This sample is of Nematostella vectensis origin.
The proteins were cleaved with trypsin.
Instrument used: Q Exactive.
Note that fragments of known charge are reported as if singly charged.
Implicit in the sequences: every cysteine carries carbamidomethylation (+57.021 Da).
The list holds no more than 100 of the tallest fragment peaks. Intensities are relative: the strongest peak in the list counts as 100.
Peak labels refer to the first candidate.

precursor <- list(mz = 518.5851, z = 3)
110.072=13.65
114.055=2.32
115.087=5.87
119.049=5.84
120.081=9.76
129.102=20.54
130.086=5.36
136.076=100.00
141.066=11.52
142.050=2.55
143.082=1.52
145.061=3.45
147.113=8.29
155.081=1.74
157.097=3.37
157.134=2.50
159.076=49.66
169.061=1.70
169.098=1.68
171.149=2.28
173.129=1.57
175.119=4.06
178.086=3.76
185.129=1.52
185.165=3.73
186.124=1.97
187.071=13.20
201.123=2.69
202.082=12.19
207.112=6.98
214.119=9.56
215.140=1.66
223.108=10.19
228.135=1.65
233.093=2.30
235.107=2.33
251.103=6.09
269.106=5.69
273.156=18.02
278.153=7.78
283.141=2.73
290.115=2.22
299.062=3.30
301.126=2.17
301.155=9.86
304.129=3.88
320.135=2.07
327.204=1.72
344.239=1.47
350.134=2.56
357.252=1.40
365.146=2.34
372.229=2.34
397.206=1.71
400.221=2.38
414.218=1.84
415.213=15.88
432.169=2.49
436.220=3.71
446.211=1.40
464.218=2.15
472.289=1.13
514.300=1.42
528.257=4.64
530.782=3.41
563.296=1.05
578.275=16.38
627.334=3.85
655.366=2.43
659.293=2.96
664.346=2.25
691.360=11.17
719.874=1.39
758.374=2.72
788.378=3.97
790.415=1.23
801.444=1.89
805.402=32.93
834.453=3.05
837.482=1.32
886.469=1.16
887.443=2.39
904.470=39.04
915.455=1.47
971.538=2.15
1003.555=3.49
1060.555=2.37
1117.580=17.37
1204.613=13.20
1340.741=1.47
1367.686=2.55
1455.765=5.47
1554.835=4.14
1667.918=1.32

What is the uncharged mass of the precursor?
A neutral mass of 1552.733 Da follows from (m/z − 1.00728) × 3.

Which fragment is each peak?
y1 +K 147.113 | y2 +M 278.153 | y3 +H 415.213 | y4 +Y 578.275 | y5 +L 691.360 | y6 +N 805.402 | y7 +V 904.470 | y9 +GV 1060.555 | y9^2 530.782 | y10 +G 1117.580 | y11 +S 1204.613 | y12 +Y 1367.686 | b2 +DA 187.071 | b3 +Y 350.134 | y1-H2O 129.102 | y1-NH3 130.086 | y6-NH3 788.378 | y7-NH3 887.443 | b2-H2O 169.061 | a2 159.076 | SG internal 145.061 | GV internal 157.097 | VN-CO internal 186.124 | SGG internal 202.082 | AY-CO internal 207.112 | VN internal 214.119 | YS-CO internal 223.108 | NL internal 228.135 | YS-H2O internal 233.093 | AY internal 235.107 | YS internal 251.103 | HM internal 269.106 | VNL internal 327.204 | YSGG internal 365.146 | YHM internal 432.169 | NLYH internal 528.257 | H immonium 110.072 | Y immonium 136.076

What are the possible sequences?
1. DAYSGGVVNLYHMK: 99%

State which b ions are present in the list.
b2 and b3.

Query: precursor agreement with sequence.
From the calculated m/z, 518.5854, an error of -0.6 ppm follows.

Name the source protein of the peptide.
Proteasome subunit beta (NEMVEDRAFT_v1g173323, A7SQV3), residues 241 to 254.